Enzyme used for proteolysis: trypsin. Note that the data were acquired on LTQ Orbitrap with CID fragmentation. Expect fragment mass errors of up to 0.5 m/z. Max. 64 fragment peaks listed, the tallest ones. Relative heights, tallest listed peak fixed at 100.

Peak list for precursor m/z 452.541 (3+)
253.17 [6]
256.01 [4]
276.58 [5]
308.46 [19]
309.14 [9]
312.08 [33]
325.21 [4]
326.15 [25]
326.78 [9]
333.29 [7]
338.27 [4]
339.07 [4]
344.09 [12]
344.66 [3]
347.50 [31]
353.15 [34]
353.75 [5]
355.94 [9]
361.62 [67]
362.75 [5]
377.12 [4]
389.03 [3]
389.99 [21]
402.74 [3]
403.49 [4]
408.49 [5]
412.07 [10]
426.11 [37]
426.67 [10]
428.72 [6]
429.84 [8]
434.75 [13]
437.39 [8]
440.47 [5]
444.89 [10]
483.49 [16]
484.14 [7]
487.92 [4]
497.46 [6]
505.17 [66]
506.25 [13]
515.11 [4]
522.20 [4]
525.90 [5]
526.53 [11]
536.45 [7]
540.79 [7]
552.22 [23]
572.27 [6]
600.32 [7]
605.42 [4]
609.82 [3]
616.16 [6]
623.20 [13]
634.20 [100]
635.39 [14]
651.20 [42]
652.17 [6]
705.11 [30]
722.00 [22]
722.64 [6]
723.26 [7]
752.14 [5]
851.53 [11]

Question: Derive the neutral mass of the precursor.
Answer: Using (m/z − 1.00728) × 3, the mass is 1354.601 Da.

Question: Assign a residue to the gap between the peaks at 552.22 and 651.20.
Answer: The step is 98.98; valine (V) has residue mass 99.07 and matches it.

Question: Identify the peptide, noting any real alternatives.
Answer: DVHAEVAEDGGEK
Confidence: confident, 99%
Close rivals: -

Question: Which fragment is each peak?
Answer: 326.15 [b6++]; 344.09 [y7-H2O++]; 353.15 [y7++]; 361.62 [b7++]; 389.99 [y4]; 402.74 [y8++]; 426.11 [b8++]; 483.49 [b9++]; 505.17 [y5]; 506.25 [y5 isotope]; 540.79 [b11++]; 552.22 [b5]; 634.20 [y6]; 635.39 [y6 isotope]; 651.20 [b6]; 652.17 [b6 isotope]; 705.11 [y7]

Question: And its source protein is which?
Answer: ABC transporter, ATP-binding protein (yurY, Q9HRV7, Halobacterium salinarum), residues 8 to 20.

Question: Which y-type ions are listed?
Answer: y4, y5, y6, y7 and y8.